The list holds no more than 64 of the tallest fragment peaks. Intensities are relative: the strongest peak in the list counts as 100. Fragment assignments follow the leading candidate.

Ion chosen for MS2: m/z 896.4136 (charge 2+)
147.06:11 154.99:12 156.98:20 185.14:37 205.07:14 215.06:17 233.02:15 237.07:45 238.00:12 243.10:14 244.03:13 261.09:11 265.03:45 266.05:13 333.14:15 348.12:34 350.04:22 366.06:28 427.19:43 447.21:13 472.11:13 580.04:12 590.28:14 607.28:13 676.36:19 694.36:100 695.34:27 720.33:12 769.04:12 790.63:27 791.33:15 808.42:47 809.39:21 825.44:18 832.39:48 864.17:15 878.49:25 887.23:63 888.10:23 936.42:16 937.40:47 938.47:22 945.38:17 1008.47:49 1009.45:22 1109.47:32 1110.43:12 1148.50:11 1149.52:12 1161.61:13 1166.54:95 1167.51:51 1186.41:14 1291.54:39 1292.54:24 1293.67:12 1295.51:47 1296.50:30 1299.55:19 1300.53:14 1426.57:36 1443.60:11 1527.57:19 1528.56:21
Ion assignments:
185.14: y1
427.19: y3
694.36: y6
808.42: y7
937.40: y8
1008.47: y9
1109.47: y10
1166.54: y11
1295.51: y12
1426.57: y13
1527.57: y14
265.03: b2
366.06: b3
676.36: y6-H2O
791.33: y7-NH3
1148.50: y11-H2O
1149.52: y11-NH3
348.12: b3-H2O
237.07: a2
887.23: precursor-H2O++
695.34: y6 13C
809.39: y7 13C
938.47: y8 13C
1009.45: y9 13C
1110.43: y10 13C
1167.51: y11 13C
1296.50: y12 13C
1528.56: y14 13C
Proposed peptide: TYTMEGTAENPGINQR[Label:13C(6)15N(4)] (almost certain, 99%)
Modified residues: a heavy SILAC label on R16; Formula: C67[13C]6H116N18[15N]4O28S; Calculated mass: 1790.8133 Da; Error: -0.4 ppm; Protein match: Kinesin-like protein KIFC3 (KIFC3, Q9BVG8); Protein positions: 535-550; Protein's organism: Homo sapiens

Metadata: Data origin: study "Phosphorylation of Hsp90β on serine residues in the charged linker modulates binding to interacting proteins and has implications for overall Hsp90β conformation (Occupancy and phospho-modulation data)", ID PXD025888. The sample was sourced from Homo sapiens. For these measurements the instrument was Orbitrap Fusion. Fragments were measured at unit resolution, so match them within 0.5 m/z.